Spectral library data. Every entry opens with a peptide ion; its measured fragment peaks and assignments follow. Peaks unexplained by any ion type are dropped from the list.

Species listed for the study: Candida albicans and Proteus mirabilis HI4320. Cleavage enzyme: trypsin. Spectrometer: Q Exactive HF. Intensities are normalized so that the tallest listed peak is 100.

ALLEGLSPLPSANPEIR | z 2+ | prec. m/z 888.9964
[
	1093.6018|100 y10
	883.4629|53 y8
	1180.6326|48 y11
	185.1287|34 b2
	288.2030|26 y2
	300.1559|23 internal-LEG
	157.1333|22 a2
	175.1189|19 y1
	514.2971|18 y4
	243.1339|14 internal-LE
	1350.7213|14 y13
	187.0717|13 internal-EG
	484.2777|11 b5
	628.3454|11 y5
	298.2132|11 b3
	456.2833|10 a5
	201.1232|9 internal-LS
	183.1489|9 internal-PL-CO
	370.1700|9 internal-PSAN
	185.0917|8 internal-SP
	996.5389|8 y9
	497.2761|8 y4-NH3
	173.1287|8 internal-LS-CO
	786.4072|8 y7
	157.0968|8 internal-SP-CO
	227.1747|8 internal-LL
	215.1387|7 internal-LE-CO
	199.1798|6 internal-LL-CO
	227.1019|6 internal-PE
	258.1442|6 internal-GLS
	211.1455|5 internal-PL
	387.1847|5 internal-EGLS
]
Probability correct: 0.99

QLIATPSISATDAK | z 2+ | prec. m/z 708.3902
[
	214.1546|100 a2
	889.4602|60 y9
	224.1387|52 b2-H2O
	242.1491|45 b2
	338.2055|38 b3-NH3
	129.1019|35 y1-H2O
	592.2947|30 y6
	218.1493|28 y2
	355.2340|28 b3
	1061.5413|27 y11
	147.1127|26 y1
	434.2243|24 y4
	337.2247|18 b3-H2O
	298.1766|16 internal-PSI
	185.0915|15 internal-PS
	173.0923|15 internal-AT
	990.5036|13 y10
	225.1229|13 b2-NH3
	1174.6234|13 y12
	792.4135|12 y8
	227.1745|12 internal-LI
	141.0662|12 internal-SA-H2O
	199.1805|12 internal-LI-CO
	167.0808|11 internal-PS-H2O
	705.3721|11 y7
	159.0759|11 internal-SA
	130.0860|10 y1-NH3
	333.1831|10 y3
	505.2653|9 y5
	408.2628|9 b4-H2O
	871.4510|9 y9-H2O
	280.1659|9 internal-PSI-H2O
	185.1289|8 internal-IA
	200.1382|8 y2-H2O
]
Probability correct: 0.99

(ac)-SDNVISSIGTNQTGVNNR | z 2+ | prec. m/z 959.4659
[
	458.1886|100 b4
	359.1202|90 b3
	230.0774|47 internal-DN
	1060.5146|45 y10
	430.1941|42 a4
	1347.6664|26 y13
	571.2724|18 b5
	559.2981|17 y5
	1460.7257|17 y14
	227.0663|15 b2-H2O
	403.2056|14 y3
	341.1091|12 b3-H2O
	660.3430|12 y6
	1260.6173|10 y12
	331.1256|10 a3
	1003.4925|9 y9
	175.1191|9 y1
	289.1598|7 y2
	440.1772|7 b4-H2O
	902.4493|7 y8
	788.4067|7 y7
	1330.6353|7 y13-NH3
	258.1461|7 internal-SIG
	1173.6060|6 y11
	245.0762|6 b2
	386.1772|6 y3-NH3
	272.1351|6 y2-NH3
	1043.4924|5 y10-NH3
	130.0509|4 b1
	658.3054|4 b6
	243.1095|4 internal-NQ
	240.1344|3 internal-SIG-H2O
]
Probability correct: 0.99

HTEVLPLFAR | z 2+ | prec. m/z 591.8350
[
	603.3631|100 y5
	175.1189|99 y1
	1045.6056|92 y9
	944.5573|88 y8
	239.1142|79 b2
	815.5145|52 y7
	716.4464|49 y6
	120.0808|43 imm(F)
	211.1439|36 internal-LP
	586.3363|35 y5-NH3
	358.2133|26 internal-PLF
	201.1226|24 internal-EV-CO
	158.0930|23 y1-NH3
	211.1185|23 a2
	183.1494|21 internal-LP-CO
	376.1975|19 y3-NH3
	221.1036|19 b2-H2O
	330.1656|19 internal-TEV
	229.1202|15 internal-EV
	429.2487|14 internal-PLFA
	467.2251|13 b4
	449.2156|13 b4-H2O
	368.1560|12 b3
	439.2306|12 a4
	350.1457|11 b3-H2O
	213.1601|11 internal-VL
	191.1195|10 internal-FA-CO
	219.1124|10 internal-FA
	562.2988|10 b5-H2O
	246.1578|9 y2
	185.1650|9 internal-VL-CO
]
Probability correct: 0.99

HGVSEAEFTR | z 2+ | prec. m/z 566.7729
[
	195.0877|100 b2
	995.4760|71 y9
	175.1189|50 y1
	839.3901|33 y7
	276.1435|30 b3-H2O
	167.0926|27 a2
	938.4598|21 y8
	623.3130|20 y5
	294.1550|20 b3
	423.2354|15 y3
	158.0919|14 y1-NH3
	120.0811|12 imm(F)
	259.1401|10 y2-NH3
	821.3713|9 y7-H2O
	406.2084|9 y3-NH3
	752.3508|8 y6
	288.1177|7 internal-SEA
	217.0812|6 internal-SE
	978.4578|6 y9-NH3
	710.3121|5 b7
	363.1718|5 b4-H2O
	606.2908|5 y5-NH3
	201.0876|5 internal-EA
	417.1625|4 internal-SEAE
]
Probability correct: 0.99